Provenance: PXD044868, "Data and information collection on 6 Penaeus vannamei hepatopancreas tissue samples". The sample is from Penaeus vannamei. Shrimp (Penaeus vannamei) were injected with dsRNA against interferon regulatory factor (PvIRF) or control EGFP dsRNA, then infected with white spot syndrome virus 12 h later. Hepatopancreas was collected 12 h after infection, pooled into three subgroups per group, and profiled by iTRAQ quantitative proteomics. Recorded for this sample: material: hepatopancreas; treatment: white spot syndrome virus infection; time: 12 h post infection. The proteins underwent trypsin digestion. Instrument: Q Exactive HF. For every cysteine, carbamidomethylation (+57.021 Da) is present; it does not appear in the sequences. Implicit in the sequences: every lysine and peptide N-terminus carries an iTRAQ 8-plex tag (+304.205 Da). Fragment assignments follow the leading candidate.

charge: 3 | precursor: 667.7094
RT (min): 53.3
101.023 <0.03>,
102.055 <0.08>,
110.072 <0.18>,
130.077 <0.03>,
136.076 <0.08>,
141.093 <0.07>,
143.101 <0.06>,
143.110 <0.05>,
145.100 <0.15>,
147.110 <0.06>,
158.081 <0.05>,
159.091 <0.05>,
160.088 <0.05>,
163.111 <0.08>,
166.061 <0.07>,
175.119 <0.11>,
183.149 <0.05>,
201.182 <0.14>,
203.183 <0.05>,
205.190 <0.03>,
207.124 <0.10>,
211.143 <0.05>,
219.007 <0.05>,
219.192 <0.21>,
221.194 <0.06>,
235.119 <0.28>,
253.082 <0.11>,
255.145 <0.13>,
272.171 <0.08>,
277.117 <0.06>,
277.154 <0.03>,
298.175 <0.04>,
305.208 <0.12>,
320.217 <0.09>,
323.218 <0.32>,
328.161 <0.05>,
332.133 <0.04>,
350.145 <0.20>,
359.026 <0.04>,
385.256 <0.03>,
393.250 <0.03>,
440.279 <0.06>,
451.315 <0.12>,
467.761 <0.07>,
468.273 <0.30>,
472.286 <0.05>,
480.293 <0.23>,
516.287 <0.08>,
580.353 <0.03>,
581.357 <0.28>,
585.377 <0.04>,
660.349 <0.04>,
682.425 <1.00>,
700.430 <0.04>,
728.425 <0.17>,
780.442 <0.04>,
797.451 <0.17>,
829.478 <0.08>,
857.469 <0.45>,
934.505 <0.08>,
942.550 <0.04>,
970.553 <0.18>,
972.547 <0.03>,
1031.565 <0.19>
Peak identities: 682.43 y6, 857.47 b4, 468.27 b1, 235.12 internal PH, 581.36 b2, 350.15 internal PHD, 1031.57 y9, 970.55 b5, 110.07 imm. H, 728.43 b3, 797.45 y7, 255.15 y2-NH3, 175.12 y1, 207.12 internal PH-CO, 516.29 y9^2+, 829.48 a4, 102.06 imm. E, 136.08 imm. Y, 934.51 y8, 272.17 y2, 467.76 y8^2+, 440.28 a1, 277.12 internal FE, 472.29 y4, 183.15 internal LP-CO, 211.14 internal LP, 298.18 internal PIS, 700.43 a3, 660.35 b8^2+, 585.38 y5, 385.26 y3
Candidate peptides:
1. YLFELPHDPISLPR (0.99)
Mods: only the fixed ones
Elemental formula: C88[13C]7H145N22[15N]O24
Monoisotopic mass: 2000.1038 Da
Mass error: +1.3 ppm
Backbone bonds with an ion: 13 of 13
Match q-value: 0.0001
Measured neutral mass: 2000.106 Da